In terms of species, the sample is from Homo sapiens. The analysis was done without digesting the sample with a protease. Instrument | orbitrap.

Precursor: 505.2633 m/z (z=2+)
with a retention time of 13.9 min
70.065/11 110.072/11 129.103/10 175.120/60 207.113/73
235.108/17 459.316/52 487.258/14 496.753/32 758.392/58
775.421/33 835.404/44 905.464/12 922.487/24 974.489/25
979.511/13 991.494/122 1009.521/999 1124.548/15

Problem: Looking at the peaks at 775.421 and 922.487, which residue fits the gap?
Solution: The gap equals 147.066 and corresponds to phenylalanine (F), which has a residue mass of 147.068.

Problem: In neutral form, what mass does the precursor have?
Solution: Multiplying (m/z − 1.00728) by 2 gives a neutral mass of 1008.512 Da.

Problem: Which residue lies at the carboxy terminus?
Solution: The residue is arginine (R).

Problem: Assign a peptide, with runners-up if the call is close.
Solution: SFGSGDRKR
Confidence in the match: secure, 99%

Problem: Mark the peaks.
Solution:
ion	m/z
parent	1009.52
a2	207.11
y1	175.12
y7-NH3	758.39
y3	459.32
b8	835.40
y7	775.42
parent-NH3(2+)	496.75
y8	922.49
b2	235.11
y8-NH3	905.46

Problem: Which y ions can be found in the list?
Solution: y1, y3, y7 and y8.